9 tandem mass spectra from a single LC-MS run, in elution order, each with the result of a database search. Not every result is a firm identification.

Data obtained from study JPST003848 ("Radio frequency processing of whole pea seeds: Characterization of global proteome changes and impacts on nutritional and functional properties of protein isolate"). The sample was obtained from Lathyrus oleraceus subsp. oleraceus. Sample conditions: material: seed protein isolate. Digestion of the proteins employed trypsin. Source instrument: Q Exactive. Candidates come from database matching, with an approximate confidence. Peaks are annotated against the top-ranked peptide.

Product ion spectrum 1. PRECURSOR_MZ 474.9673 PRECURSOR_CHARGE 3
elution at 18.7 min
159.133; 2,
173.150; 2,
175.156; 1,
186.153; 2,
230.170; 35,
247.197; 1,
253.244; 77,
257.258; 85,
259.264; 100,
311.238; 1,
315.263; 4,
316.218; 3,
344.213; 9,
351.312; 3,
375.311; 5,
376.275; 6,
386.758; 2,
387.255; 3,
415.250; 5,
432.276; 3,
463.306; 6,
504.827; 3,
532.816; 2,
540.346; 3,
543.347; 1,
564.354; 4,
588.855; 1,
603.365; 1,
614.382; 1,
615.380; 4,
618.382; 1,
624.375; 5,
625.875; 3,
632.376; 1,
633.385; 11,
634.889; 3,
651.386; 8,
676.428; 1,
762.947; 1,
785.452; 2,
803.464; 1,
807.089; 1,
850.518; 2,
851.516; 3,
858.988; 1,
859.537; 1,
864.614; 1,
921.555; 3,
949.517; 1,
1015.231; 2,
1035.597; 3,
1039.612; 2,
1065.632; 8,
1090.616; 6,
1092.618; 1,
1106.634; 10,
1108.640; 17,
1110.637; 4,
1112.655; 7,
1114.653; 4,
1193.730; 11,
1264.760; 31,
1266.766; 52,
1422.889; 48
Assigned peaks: y1 +K[TMT6plex] (376.275); y2 +S (463.306); y3 +T (564.354); y4 +S (651.386); y5 2+ +K[TMT6plex] (504.827); y6 2+ +A (540.346); b1 +[TMT6plex]-N (344.213); b2 +A (415.250); b3 2+ +K[TMT6plex] (386.758); b4 +S (859.537); a1 (316.218); a2 (387.255); precursor (1422.889); whole tag (230.170)
Candidate peptides:
1. [TMT6plex]-NAK[TMT6plex]STSK[TMT6plex] (probable)
Matched intensity: 21%

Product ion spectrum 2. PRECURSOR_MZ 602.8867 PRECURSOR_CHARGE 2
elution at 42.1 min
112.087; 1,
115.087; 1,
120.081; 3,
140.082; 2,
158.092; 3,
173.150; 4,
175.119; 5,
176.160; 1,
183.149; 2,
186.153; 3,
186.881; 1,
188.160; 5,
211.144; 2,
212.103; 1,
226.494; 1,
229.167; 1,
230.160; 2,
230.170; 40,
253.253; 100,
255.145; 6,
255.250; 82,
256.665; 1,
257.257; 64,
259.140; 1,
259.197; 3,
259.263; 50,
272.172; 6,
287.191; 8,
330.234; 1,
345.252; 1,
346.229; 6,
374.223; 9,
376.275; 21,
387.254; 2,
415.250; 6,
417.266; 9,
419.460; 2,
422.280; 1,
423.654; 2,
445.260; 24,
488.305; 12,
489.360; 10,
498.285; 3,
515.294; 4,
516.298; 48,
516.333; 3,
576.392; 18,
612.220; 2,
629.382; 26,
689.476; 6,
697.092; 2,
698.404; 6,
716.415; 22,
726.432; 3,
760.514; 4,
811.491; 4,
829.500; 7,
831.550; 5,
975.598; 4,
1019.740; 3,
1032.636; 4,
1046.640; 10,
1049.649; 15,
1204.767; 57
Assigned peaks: y1 +K[TMT6plex] (376.275); y2 +I (489.360); y3 +S (576.392); y4 +L (689.476); y5 +A (760.514); y6 +A (831.550); b1 +[TMT6plex]-G (287.191); b2 +S (374.223); b3 +A (445.260); b4 +A (516.298); b5 +L (629.382); b6 +S (716.415); b7 +I (829.500); b4-H2O (498.285); b6-H2O (698.404); b7-H2O (811.491); a1 (259.197); a2 (346.229); a3 (417.266); a4 (488.305); precursor (1204.767); whole tag (230.170)
Candidate peptides:
1. [TMT6plex]-GSAALSIK[TMT6plex] (secure)
Matched intensity: 46%

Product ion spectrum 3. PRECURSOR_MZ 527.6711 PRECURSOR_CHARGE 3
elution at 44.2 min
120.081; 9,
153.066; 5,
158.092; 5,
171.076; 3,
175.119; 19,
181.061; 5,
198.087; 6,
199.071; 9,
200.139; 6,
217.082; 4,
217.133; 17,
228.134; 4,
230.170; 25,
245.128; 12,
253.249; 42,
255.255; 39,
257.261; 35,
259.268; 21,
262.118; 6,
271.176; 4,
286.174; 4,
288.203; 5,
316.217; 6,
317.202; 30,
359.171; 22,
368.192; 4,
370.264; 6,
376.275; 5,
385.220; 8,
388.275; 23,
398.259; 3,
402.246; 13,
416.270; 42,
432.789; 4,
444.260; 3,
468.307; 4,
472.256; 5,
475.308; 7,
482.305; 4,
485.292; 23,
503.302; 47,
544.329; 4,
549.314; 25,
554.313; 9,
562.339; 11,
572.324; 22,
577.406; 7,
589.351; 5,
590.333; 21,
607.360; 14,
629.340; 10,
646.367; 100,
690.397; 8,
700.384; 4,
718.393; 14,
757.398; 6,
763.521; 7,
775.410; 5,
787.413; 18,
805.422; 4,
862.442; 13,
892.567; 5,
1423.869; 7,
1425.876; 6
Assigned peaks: y1 +K[TMT6plex] (376.275); b4 (892.567); b5 2+ +A (482.305); a3 (763.521); imm F (120.081); whole tag (230.170)
Candidate peptides:
1. [TMT6plex]-K[TMT6plex]GFTALEK[TMT6plex] (favoured)
Likely interfering peptide: [TMT6plex]-SVSSQSEPFNLR, charge 3, m/z 527.28; its peaks: y1 (175.119); y2 (288.203); y3 (402.246); b2 (416.270); b3 (503.302); y4 (549.314); b4 (590.333); y5 (646.367); b5 (718.393); y6 (775.410); b6 (805.422); y7 (862.442)

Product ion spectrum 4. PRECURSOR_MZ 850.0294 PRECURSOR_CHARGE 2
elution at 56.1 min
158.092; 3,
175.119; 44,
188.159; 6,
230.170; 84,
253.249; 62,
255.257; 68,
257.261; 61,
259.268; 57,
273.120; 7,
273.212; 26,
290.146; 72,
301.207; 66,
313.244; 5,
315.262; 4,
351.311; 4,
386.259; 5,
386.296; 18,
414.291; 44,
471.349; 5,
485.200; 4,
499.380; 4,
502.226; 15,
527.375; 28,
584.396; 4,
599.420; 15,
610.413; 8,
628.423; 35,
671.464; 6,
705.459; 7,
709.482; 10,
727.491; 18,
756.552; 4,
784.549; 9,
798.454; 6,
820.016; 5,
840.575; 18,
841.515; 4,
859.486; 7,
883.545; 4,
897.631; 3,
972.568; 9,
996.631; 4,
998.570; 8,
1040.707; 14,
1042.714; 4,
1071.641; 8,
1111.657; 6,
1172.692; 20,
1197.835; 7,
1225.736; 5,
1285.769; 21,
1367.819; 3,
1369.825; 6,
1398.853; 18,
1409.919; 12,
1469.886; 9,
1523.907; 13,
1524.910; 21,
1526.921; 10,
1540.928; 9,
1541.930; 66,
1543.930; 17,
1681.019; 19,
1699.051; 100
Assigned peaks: y1 +R (175.119); y2 +D (290.146); y4 +PD (502.226); y5 +K[TMT6plex] (859.486); y6 +L (972.568); y7 +V (1071.641); y8 +T (1172.692); y9 +L (1285.769); y10 +I (1398.853); b1 +[TMT6plex]-A (301.207); b2 +I (414.291); b3 +L (527.375); b4 +T (628.423); b5 +V (727.491); b6 +L (840.575); b7 +K[TMT6plex] (1197.835); b7 2+ (599.420); b9 +PD (1409.919); b9 2+ (705.459); y1-NH3 (158.092); y2-NH3 (273.120); y4-NH3 (485.200); b4-H2O (610.413); b5-H2O (709.482); a1 (273.212); a2 (386.296); a3 (499.380); precursor-NH3 2+ (841.515); precursor (1699.051); internal-LK[TMT6plex] (471.349); internal-TVLK[TMT6plex] (671.464); whole tag (230.170)
Candidate peptides:
1. [TMT6plex]-AILTVLK[TMT6plex]PDDR (secure)
Matched intensity: 59%

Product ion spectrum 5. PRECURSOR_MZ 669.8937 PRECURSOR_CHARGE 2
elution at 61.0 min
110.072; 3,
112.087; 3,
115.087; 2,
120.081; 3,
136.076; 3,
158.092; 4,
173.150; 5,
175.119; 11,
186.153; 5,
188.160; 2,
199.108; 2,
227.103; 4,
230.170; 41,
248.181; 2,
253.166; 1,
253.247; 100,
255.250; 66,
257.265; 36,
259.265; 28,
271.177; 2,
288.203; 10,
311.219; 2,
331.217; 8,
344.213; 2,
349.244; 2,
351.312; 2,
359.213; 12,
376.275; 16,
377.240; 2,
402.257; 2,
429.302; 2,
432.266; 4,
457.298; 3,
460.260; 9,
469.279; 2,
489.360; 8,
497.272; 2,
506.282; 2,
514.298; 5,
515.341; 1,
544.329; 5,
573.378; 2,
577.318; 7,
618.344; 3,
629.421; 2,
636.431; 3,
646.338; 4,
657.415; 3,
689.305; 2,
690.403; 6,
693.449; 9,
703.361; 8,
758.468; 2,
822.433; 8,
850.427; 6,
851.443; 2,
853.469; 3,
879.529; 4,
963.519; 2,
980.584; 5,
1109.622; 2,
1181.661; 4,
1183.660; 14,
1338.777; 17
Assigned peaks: y1 +K[TMT6plex] (376.275); y2 +L (489.360); y3 +F (636.431); y4 +G (693.449); y5 +W (879.529); y6 +T (980.584); b1 +[TMT6plex]-E (359.213); b2 +T (460.260); b3 +W (646.338); b4 +G (703.361); b5 +F (850.427); b6 +L (963.519); a1 (331.217); a2 (432.266); a3 (618.344); a5 (822.433); precursor (1338.777); imm F (120.081); whole tag (230.170)
Candidate peptides:
1. [TMT6plex]-ETWGFLK[TMT6plex] (secure)
Matched intensity: 32%

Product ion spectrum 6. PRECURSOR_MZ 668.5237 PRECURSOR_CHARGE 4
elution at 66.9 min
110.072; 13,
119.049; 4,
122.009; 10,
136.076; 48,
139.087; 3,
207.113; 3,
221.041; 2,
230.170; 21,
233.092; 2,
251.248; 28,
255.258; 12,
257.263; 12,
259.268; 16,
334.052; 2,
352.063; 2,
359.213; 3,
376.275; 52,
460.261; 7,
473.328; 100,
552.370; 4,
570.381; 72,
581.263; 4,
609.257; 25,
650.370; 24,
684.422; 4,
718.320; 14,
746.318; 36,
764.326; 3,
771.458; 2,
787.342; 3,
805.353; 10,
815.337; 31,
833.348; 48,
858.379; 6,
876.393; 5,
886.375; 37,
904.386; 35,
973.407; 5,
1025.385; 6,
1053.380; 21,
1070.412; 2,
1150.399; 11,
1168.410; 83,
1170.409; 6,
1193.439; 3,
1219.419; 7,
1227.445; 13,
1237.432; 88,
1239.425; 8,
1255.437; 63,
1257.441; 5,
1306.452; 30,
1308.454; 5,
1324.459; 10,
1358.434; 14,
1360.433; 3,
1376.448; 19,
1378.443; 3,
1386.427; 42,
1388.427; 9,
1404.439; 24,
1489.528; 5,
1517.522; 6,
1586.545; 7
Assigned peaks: y1 +K[+229.1629] (376.275); y2 +P (473.328); y3 +P (570.381); y4 +N (684.422); y5 +S (771.458); b1 +[+229.1629]-E (359.213); b2 +T (460.261); b3 +C[+45.9877] (609.257); b4 +H (746.318); b5 +S (833.348); b6 +A (904.386); b7 +C[+45.9877] (1053.380); b8 +D (1168.410); b9 +S (1255.437); b10 +C[+45.9877] (1404.439); b11 +I (1517.522); y3-H2O (552.370); b5-H2O (815.337); b6-H2O (886.375); b8-H2O (1150.399); b9-H2O (1237.432); b10-H2O (1386.427); a3 (581.263); a4 (718.320); a5 (805.353); a6 (876.393); a7 (1025.385); a9 (1227.445); a10 (1376.448); a11 (1489.528); internal-AC[+45.9877] (221.041); internal-C[+45.9877]DS-H2O (334.052); internal-C[+45.9877]DS (352.063); imm H (110.072); imm Y (136.076); whole tag (230.170)
Candidate peptides:
1. [+229.1629]-ETC[+45.9877]HSAC[+45.9877]DSC[+45.9877]IC[+45.9877]AYSNPPK[+229.1629] (probable)

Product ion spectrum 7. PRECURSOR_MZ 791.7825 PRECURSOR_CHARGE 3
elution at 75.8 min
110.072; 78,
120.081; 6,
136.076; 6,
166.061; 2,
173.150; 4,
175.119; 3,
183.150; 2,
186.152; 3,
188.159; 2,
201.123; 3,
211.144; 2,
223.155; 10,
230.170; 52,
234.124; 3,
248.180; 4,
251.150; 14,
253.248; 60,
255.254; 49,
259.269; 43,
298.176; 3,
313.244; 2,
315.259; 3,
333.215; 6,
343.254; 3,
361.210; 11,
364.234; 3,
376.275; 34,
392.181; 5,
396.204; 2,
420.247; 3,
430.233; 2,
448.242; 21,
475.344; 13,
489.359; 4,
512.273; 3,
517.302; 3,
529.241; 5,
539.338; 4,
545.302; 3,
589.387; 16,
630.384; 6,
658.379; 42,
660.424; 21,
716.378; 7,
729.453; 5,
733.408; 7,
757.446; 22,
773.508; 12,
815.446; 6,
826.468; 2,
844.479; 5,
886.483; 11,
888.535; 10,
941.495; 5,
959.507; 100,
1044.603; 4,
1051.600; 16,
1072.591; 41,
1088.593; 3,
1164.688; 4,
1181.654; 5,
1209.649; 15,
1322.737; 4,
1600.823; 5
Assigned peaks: y1 +K[TMT6plex] (376.275); y2 +V (475.344); y3 +N (589.387); y4 +A (660.424); y5 +I (773.508); y6 +D (888.535); y7 +Y (1051.600); y8 +L (1164.688); b1 +[TMT6plex]-M (361.210); b2 +S (448.242); b4 +PL (658.379); b5 +V (757.446); b6 +S (844.479); b7 +D (959.507); b8 +L (1072.591); b9 +H (1209.649); b10 +L (1322.737); b12 +YD (1600.823); b2-H2O (430.233); b6-H2O (826.468); b7-H2O (941.495); a1 (333.215); a2 (420.247); a3 (517.302); a4 (630.384); a5 (729.453); a9 (1181.654); internal-PL-CO (183.150); internal-PL (211.144); internal-LH-CO (223.155); internal-LH (251.150); internal-SPL (298.176); internal-LHL (364.234); internal-LYD (392.181); internal-PLVSD (512.273); internal-HLYD (529.241); imm H (110.072); imm Y (136.076); whole tag (230.170)
Candidate peptides:
1. [TMT6plex]-MSPLVSDLHLYDIANVK[TMT6plex] (secure)
Matched intensity: 72%

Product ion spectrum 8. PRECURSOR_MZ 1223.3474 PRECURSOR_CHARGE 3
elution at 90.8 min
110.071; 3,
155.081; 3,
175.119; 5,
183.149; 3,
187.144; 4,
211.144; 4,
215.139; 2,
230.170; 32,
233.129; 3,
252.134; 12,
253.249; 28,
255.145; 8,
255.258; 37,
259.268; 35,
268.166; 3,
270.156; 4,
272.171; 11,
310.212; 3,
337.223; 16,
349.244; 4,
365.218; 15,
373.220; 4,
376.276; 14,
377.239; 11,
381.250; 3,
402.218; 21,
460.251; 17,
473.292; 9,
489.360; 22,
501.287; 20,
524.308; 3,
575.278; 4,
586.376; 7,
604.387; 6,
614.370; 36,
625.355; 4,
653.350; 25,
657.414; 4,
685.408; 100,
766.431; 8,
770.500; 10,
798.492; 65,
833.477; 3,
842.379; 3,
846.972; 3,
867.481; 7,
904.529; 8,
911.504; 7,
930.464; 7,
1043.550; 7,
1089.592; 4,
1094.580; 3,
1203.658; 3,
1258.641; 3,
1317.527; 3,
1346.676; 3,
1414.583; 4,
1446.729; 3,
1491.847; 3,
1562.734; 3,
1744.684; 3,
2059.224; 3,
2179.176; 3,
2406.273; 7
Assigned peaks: y1 +K[TMT6plex] (376.276); y2 +L (489.360); y3 +D (604.387); y6 +NSV (904.529); b1 +[TMT6plex]-F (377.239); b2 +F (524.308); b3 +E (653.350); b4 +L (766.431); b5 +T (867.481); b10 2+ (846.972); y3-H2O (586.376); a1 (349.244); a3 (625.355); whole tag (230.170)
Candidate peptides:
1. [TMT6plex]-FFELTPEK[TMT6plex]NQQLQDLDLFVNSVDLK[TMT6plex] (uncertain)
2. [TMT6plex]-FFEITPEK[TMT6plex]NQQLQDLDIFVNSVDIK[TMT6plex] (uncertain)
Leucine and isoleucine cannot be told apart here.

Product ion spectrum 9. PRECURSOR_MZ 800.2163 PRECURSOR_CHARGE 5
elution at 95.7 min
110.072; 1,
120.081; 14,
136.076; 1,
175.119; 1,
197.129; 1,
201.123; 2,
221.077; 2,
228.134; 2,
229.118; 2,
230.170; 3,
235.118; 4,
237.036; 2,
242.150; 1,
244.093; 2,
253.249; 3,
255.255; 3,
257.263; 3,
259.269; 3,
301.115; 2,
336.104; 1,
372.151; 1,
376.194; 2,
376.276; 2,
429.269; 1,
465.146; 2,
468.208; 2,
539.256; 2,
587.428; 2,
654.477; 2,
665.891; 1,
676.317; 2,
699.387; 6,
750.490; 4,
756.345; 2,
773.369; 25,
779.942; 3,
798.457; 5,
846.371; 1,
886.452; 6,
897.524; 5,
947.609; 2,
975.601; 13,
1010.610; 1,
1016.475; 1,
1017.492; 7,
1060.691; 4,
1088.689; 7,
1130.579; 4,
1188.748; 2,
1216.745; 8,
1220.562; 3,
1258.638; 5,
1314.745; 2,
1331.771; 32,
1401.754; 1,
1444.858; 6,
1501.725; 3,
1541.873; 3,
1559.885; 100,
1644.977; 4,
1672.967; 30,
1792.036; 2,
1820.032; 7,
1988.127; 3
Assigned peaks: y1 +R (175.119); y3 +NS (376.194); y4 +Y (539.256); y5 +H (676.317); y6 +P (773.369); y7 +L (886.452); y8 +M (1017.492); y9 +L (1130.579); y11 +GA (1258.638); y13 +NE (1501.725); b1 +[+229.1629]-K[+229.1629] (587.428); b2 +Y (750.490); b4 +PQ (975.601); b5 +L (1088.689); b6 +Q (1216.745); b7 +D (1331.771); b8 +L (1444.858); b9 +D (1559.885); b10 +L (1672.967); b11 +F (1820.032); y6-NH3 (756.345); b7-NH3 (1314.745); b9-H2O (1541.873); b13-H2O (1988.127); a4 (947.609); a5 (1060.691); a6 (1188.748); a10 (1644.977); a11 (1792.036); internal-DL-CO (201.123); internal-IN (228.134); internal-DL (229.118); internal-PH (235.118); internal-SC[+45.9877] (237.036); internal-QL (242.150); internal-QD (244.093); internal-NEG (301.115); internal-VSC[+45.9877] (336.104); internal-NEGA (372.151); internal-SC[+45.9877]VE (465.146); imm H (110.072); imm F (120.081); imm Y (136.076); whole tag (230.170)
Candidate peptides:
1. [+229.1629]-K[+229.1629]YPQLQDLDLFVSC[+45.9877]VEINEGALMLPHYNSR (probable)